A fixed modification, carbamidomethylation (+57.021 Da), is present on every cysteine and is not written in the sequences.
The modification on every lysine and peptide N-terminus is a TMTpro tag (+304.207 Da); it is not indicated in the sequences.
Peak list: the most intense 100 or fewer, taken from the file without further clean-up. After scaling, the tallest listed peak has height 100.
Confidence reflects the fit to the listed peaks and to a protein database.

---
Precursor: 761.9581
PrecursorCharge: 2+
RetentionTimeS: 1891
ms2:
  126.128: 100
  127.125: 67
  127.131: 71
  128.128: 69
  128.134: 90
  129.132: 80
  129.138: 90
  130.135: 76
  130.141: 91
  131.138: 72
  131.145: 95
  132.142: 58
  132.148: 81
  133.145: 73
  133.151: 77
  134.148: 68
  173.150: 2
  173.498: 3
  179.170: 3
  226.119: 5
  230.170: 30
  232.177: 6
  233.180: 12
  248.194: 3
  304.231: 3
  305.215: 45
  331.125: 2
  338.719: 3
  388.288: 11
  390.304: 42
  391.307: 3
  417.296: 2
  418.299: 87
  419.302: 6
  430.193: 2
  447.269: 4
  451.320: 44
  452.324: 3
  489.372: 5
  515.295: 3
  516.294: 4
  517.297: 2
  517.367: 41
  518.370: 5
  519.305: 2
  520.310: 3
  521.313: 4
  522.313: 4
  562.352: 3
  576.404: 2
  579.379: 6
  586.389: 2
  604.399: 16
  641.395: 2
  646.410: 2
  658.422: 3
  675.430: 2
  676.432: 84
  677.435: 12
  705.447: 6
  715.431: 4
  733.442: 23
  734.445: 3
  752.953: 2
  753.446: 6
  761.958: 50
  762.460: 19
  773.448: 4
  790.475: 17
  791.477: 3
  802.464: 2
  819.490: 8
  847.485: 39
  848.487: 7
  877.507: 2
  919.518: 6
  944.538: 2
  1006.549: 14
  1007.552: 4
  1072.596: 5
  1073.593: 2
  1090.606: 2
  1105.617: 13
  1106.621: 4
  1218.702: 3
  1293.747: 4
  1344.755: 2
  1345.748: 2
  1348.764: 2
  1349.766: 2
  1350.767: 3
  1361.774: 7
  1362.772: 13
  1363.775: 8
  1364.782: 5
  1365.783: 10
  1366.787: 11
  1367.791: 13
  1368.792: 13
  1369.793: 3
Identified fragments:
451.320 → y1 +K
579.379 → y2 +Q
676.432 → y3 +P
790.475 → y4 +N
919.518 → y5 +E
1006.549 → y6 +S
1105.617 → y7 +V
418.299 → b1 +I
517.367 → b2 +V
604.399 → b3 +S
733.442 → b4 +E
847.485 → b5 +N
944.538 → b6 +P
1072.596 → b7 +Q
562.352 → y2-NH3
658.422 → y3-H2O
773.448 → y4-NH3
586.389 → b3-H2O
715.431 → b4-H2O
390.304 → a1
489.372 → a2
576.404 → a3
705.447 → a4
819.490 → a5
752.953 → parent-H2O(2+)
753.446 → parent-NH3(2+)
761.958 → parent(2+)
226.119 → int(PQ)
331.125 → int(SEN)
430.193 → int(VSEN)
305.215 → tag ion
126.128 → reporter
127.125 → reporter
127.131 → reporter
128.128 → reporter
128.134 → reporter
129.132 → reporter
129.138 → reporter
130.135 → reporter
130.141 → reporter
131.138 → reporter
131.145 → reporter
132.142 → reporter
132.148 → reporter
133.145 → reporter
133.151 → reporter
134.148 → reporter
391.307 → a1 M+1
419.302 → b1 M+1
452.324 → y1 M+1
518.370 → b2 M+1
677.435 → y3 M+1
734.445 → b4 M+1
762.460 → parent(2+) M+1
791.477 → y4 M+1
848.487 → b5 M+1
1007.552 → y6 M+1
1073.593 → b7 M+1
1106.621 → y7 M+1
Hits:
1) IVSENPQK - 0.99
Chemical formula: C55[13C]14H117N13[15N]4O20 | Mass error: +0.3 ppm | Matched intensity: 90% | Bonds covered: 7 of 7 | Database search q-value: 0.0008 | Source protein: Acyl-CoA synthetase family member 3 (Acsf3, D3ZUX7) | Precursor neutral mass: 1521.902 Da | Order not fixed by the main ion series: none

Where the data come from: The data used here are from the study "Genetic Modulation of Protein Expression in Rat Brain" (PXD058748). The analysed material came from Rattus norvegicus. The digestion used trypsin. Data were collected with HCD fragmentation on Orbitrap Fusion.